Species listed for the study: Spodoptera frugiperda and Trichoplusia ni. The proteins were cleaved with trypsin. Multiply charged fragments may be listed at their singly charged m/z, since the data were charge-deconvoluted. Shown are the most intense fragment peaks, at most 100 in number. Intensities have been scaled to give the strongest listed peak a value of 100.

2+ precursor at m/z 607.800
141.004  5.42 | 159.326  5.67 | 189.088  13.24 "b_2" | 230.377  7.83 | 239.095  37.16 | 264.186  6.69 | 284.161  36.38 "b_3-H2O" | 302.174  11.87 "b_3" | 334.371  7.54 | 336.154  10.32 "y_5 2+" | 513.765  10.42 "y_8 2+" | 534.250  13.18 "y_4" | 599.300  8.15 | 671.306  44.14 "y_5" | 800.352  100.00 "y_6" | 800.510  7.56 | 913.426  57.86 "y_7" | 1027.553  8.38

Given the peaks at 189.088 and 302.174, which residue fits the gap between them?
The difference is 113.086, which corresponds to leucine or isoleucine (L/I), residue mass 113.084.

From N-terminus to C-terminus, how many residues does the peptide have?
Its length is 10 residues.

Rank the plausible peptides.
1. STIIEHNMNR, confident, 99%